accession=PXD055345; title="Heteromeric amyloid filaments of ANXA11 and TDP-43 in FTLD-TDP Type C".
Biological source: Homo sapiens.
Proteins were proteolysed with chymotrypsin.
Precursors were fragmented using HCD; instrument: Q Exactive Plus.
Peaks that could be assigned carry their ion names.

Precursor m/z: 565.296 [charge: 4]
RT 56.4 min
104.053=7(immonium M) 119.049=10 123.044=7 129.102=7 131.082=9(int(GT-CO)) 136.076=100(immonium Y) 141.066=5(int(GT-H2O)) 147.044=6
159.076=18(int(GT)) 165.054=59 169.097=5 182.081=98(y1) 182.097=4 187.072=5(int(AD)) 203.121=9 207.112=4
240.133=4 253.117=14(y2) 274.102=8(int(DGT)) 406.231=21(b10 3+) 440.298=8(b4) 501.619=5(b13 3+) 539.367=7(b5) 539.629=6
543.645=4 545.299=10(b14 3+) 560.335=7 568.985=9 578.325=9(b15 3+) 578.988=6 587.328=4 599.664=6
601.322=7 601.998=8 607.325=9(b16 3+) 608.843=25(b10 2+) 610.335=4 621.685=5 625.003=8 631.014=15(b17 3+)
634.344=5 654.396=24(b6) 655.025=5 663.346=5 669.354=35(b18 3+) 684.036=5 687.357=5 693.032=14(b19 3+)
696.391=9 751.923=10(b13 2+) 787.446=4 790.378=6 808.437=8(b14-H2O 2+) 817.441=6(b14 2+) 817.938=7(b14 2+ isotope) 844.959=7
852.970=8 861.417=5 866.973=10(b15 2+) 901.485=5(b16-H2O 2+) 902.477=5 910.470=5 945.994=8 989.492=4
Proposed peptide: ARVIVDKYRDGTKMVSADAY 0.99
Mods: none
Formula: C98H160N28O31S
Calculated mass: 2257.1525 Da
Intensity explained: 64%
Backbone bonds with an ion: 11 of 19
Protein match: 2',3'-cyclic-nucleotide 3'-phosphodiesterase (CNP, P09543)
Position in protein: 67-86